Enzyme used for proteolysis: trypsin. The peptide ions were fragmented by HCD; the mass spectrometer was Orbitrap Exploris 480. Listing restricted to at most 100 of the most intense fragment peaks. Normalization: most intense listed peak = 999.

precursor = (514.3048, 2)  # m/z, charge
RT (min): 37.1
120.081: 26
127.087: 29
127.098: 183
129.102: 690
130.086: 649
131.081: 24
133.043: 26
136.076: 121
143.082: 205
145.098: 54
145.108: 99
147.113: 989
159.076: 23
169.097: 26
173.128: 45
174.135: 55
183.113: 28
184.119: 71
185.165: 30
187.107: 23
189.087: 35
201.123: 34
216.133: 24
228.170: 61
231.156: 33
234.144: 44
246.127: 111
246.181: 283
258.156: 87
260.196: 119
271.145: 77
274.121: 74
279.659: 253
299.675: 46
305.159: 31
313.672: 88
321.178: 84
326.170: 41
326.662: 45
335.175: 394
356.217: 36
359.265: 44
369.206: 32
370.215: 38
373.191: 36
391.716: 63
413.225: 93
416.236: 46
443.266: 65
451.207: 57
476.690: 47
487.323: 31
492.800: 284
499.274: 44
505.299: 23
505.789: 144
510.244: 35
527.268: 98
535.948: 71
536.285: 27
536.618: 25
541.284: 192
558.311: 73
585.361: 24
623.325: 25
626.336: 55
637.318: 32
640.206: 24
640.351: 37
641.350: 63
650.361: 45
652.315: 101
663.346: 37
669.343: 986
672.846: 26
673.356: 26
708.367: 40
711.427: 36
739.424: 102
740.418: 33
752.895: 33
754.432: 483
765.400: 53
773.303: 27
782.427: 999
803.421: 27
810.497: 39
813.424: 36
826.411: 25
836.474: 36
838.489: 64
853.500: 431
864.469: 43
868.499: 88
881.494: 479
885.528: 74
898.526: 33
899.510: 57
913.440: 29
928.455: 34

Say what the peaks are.
129.102: y1-H2O
130.086: y1-NH3
143.082: b1
147.113: y1
228.170: y2-H2O
246.181: y2
271.145: b4 2+
326.170: b5-H2O 2+
326.662: b5-NH3 2+
335.175: b5 2+
359.265: y3
391.716: b6 2+
413.225: b3
443.266: y7 2+
487.323: y4
505.299: prec-H2O 2+
505.789: prec-NH3 2+
527.268: internal NRQQ
541.284: b4
641.350: a5
652.315: b5-NH3
669.343: b5
754.432: a6
765.400: b6-NH3
782.427: b6
853.500: a7
864.469: b7-NH3
868.499: y7-NH3
881.494: b7
885.528: y7

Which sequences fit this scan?
[+43.0058]-VNRQQLVK - high

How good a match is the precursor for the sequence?
We calculate m/z 514.3040, so the error is +1.6 ppm.